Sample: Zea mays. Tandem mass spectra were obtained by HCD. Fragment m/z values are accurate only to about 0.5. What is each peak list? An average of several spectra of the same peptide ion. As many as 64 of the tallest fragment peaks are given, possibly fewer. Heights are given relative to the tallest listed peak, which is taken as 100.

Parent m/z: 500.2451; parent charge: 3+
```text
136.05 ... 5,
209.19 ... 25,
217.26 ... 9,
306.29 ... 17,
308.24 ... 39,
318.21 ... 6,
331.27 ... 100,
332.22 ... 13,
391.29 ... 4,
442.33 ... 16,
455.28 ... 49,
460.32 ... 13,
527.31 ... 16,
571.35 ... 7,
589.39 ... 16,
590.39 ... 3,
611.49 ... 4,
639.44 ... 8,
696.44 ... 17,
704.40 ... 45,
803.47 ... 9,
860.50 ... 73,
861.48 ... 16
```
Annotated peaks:
* 331.27 = y3
* 460.32 = y4
* 589.39 = y5
* 704.40 = y6
* 803.47 = y7
* 860.50 = y8
* 209.19 = b2
* 308.24 = b3
* 455.28 = b4
* 639.44 = b6
* 696.44 = b7
* 217.26 = y2-NH3
* 442.33 = y4-H2O
* 571.35 = y5-H2O
* 611.49 = a6
* 590.39 = y5+i
* 861.48 = y8+i
Proposed peptide: HAVM(ox)AIGVDEEPSK, 0.99
Modified residues: oxidation on M4 | Intensity explained: 88%